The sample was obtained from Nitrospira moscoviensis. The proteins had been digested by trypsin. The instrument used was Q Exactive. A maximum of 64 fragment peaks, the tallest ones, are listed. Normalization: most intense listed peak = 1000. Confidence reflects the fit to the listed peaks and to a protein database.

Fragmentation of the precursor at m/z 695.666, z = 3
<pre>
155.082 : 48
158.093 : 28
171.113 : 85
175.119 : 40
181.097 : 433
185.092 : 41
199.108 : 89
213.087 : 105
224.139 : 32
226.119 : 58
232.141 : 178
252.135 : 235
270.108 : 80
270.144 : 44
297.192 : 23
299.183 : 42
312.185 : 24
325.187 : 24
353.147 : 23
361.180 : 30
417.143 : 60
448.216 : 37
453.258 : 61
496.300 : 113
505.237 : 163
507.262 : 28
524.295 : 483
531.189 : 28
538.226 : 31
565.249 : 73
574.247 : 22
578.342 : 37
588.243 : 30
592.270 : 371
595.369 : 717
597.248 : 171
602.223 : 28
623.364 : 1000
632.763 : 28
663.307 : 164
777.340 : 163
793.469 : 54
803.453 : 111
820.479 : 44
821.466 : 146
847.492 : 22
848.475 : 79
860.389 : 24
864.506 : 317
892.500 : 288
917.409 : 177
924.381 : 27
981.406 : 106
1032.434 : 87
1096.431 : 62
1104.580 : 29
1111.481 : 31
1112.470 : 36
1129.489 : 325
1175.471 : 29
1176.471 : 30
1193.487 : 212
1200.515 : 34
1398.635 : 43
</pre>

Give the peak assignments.
175.12: y1 +R, 232.14: y2 +G, 361.18: y3 +E, 181.10: y3 2+, 448.22: y4 +S, 505.24: y5 +G, 592.27: y6 +S, 663.31: y7 +A, 924.38: y9 +M[Oxidation]N, 981.41: y10 +G, 1096.43: y11 +D, 1193.49: y12 +P, 597.25: y12 2+, 632.76: y13 2+ +A, 299.18: b3 +RAA, 453.26: b5 +PG, 524.30: b6 +A, 623.36: b7 +V, 312.19: b7 2+, 821.47: b9 +PT, 892.50: b10 +A, 1104.58: b12 +PD, 158.09: y1-NH3, 860.39: y9-CH4SO, 917.41: y10-CH4SO, 1032.43: y11-CH4SO, 1129.49: y12-CH4SO, 1175.47: y12-H2O, 1176.47: y12-NH3, 565.25: y12-CH4SO 2+, 588.24: y12-H2O 2+, 1398.64: y15-CH4SO, 803.45: b9-H2O, 496.30: a6, 595.37: a7, 793.47: a9, 864.51: a10, 155.08: int(PG), 171.11: int(AV), 185.09: int(PD-CO), 199.11: int(PT), 213.09: int(PD), 226.12: int(APG), 252.14: int(PTA-H2O), 270.11: int(PDG), 270.14: int(PTA), 325.19: int(PGAV), 417.14: int(PDGM[Oxidation]), 531.19: int(PDGM[Oxidation]N), 602.22: int(PDGM[Oxidation]NA)

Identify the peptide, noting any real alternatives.
RAAPGAVPTAPDGM[Oxidation]NASGSEGR
Certainty: 99%

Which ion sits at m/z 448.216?
The m/z 448.216 peak is y4, meaning the last 4 residues (SEGR), charge 1+.

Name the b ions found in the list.
b3, b5, b6, b7, b9, b10 and b12.

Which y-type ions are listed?
y1, y2, y3, y4, y5, y6, y7, y9, y10, y11, y12 and y13.